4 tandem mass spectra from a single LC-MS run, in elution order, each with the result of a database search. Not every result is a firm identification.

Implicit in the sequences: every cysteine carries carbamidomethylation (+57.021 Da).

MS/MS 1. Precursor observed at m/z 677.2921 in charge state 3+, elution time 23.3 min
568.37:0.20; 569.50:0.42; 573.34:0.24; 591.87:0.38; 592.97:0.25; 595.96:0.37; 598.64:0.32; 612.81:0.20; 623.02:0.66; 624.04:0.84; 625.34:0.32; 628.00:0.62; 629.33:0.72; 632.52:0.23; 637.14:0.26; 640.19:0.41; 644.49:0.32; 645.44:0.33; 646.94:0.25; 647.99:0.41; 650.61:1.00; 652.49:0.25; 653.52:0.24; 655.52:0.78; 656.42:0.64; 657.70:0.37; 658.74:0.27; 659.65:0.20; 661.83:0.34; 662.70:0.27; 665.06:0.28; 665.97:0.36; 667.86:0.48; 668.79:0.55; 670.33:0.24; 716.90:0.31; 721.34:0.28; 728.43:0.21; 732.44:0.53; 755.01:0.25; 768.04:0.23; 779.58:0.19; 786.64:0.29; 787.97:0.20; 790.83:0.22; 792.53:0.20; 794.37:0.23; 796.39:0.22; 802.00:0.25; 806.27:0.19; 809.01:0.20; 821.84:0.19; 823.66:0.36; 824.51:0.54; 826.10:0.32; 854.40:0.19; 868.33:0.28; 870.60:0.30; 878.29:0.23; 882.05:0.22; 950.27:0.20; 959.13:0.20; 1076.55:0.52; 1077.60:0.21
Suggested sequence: (pyro)-QGSEHTYESCGDGVPAPQK
Conf.: 0.90
Close rivals: none
Modified residues: cyclisation to pyroglutamate on the N-terminus
Molecular formula: C84H124N24O33S
Calculated monoisotopic mass: 2028.8483 Da
Matched intensity: 11%
Protein match: Ubiquitin carboxyl-terminal hydrolase 36 (USP36, Q9P275)
Observed mass: 2028.854 Da
Order not shown by the fragments: Q1-E4, T6-Y7, E8-C10, G11-D12, G13-P17, Q18-K19
Annotated peaks:
* 623.02 = y_12^2
* 667.86 = b_12^2
* 755.01 = y_14^2
* 794.37 = b_15^2 or y_8-NH3
* 823.66 = y_15^2
* 868.33 = y_9
* 878.29 = b_17^2

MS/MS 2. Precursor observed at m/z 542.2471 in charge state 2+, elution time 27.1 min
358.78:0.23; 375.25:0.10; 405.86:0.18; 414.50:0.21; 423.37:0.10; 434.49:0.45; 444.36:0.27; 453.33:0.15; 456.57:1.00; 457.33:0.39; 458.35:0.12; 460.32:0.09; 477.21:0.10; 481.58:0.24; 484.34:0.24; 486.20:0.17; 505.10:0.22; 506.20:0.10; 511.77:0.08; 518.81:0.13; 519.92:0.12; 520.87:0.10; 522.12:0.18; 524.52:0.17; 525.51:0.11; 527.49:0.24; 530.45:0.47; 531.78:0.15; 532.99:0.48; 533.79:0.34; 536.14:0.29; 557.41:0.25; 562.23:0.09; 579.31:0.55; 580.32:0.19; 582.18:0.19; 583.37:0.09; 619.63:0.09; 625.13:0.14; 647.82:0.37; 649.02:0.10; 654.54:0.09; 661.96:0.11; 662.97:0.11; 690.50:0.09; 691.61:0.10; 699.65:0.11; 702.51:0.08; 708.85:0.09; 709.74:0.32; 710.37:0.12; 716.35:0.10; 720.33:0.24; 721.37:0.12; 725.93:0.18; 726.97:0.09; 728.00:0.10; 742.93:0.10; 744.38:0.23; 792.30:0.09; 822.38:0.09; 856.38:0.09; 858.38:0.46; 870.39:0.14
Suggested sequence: SSSMADRSSR
Conf.: 0.85
Close rivals: none
Modified residues: none
Molecular formula: C39H70N16O18S
Calculated monoisotopic mass: 1082.4775 Da
Matched intensity: 13%
Protein match: BAG family molecular chaperone regulator 2 (BAG2, O95816)
Observed mass: 1082.480 Da
Order not shown by the fragments: S1-D6, R7-R10
Annotated peaks:
* 505.10 = y_4
* 506.20 = y_4+i
* 532.99 = precursor-H2O^2
* 579.31 = b_6
* 580.32 = b_6+i
* 822.38 = y_7 or b_8

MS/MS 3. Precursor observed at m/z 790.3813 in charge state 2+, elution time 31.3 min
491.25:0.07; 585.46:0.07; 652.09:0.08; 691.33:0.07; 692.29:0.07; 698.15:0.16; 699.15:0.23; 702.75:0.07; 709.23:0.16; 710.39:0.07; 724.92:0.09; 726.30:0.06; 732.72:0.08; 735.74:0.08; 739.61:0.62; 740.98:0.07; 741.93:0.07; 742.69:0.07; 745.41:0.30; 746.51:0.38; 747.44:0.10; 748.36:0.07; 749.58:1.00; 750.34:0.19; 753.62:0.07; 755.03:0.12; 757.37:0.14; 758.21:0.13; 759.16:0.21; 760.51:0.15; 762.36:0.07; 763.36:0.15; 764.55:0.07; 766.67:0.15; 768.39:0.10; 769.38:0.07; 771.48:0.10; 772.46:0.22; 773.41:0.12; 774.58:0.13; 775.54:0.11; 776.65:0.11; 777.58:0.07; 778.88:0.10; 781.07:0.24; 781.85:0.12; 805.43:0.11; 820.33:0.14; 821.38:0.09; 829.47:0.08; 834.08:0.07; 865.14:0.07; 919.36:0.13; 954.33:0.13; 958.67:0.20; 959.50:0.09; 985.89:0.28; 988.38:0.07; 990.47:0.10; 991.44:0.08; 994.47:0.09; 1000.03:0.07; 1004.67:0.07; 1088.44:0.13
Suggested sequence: LEADM(ox)ALAKEESEK
Conf.: 0.55
Close rivals: none
Observed mass: 1578.748 Da
Annotated peaks:
* 749.58 = y_6
* 760.51 = b_7
* 820.33 = y_7
* 821.38 = y_7+i
* 1004.67 = y_9
* 1088.44 = b_10

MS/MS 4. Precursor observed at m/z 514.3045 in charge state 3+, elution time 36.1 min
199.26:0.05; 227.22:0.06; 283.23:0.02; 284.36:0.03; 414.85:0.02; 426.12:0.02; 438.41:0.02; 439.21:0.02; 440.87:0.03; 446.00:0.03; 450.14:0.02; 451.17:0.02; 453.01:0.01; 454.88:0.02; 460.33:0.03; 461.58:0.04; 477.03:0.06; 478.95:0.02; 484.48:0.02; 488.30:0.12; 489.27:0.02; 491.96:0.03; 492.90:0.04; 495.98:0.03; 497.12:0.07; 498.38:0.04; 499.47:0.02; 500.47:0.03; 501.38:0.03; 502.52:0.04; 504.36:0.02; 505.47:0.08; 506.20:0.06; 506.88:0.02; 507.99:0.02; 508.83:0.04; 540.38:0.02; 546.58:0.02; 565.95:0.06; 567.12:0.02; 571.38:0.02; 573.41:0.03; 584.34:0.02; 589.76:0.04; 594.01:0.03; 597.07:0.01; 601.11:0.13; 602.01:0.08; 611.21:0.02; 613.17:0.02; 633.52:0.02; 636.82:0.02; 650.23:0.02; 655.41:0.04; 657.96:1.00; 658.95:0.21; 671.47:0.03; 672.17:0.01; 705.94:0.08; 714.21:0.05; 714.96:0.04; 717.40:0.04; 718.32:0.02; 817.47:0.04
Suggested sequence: EPLIIAMQIFLPR
Conf.: 0.45
Close rivals: none
Observed mass: 1539.892 Da
Annotated peaks:
* 488.30 = y_8^2
* 601.11 = y_10^2
* 657.96 = y_11^2

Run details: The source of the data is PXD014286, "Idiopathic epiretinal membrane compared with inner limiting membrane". The analysed material came from Homo sapiens. The sample: material: epiretinal membrane; clinical group: idiopathic epiretinal membrane. The sample was digested using trypsin. The measurements used Orbitrap Fusion as the mass spectrometer and CID for fragmentation. Fragment m/z values are accurate only to about 0.5.